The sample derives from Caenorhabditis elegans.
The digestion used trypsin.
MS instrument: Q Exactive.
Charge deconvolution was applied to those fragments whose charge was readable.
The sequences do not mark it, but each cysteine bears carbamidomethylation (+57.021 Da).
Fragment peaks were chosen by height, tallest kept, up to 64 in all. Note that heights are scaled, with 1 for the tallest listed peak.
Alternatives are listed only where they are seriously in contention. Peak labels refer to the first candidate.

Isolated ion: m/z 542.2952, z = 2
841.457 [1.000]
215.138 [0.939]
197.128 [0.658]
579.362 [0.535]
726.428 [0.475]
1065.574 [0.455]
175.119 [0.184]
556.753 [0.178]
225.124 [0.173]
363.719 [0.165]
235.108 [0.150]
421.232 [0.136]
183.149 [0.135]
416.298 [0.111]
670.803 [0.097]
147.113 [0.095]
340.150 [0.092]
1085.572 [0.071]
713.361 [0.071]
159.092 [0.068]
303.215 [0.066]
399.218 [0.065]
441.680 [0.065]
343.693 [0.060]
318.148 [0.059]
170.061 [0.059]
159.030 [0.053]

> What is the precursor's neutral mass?
First m/z − 1.00728, then × 2: 1082.576 Da.

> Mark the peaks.
mz,ion
841.457,y6
215.138,a2
579.362,y4
726.428,y5
225.124,b2-H2O
363.719,y5 2+
421.232,y6 2+
416.298,y3
147.113,y1
340.150,b3-H2O
303.215,y2

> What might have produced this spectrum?
ELDFYLRK
Match probability: 0.99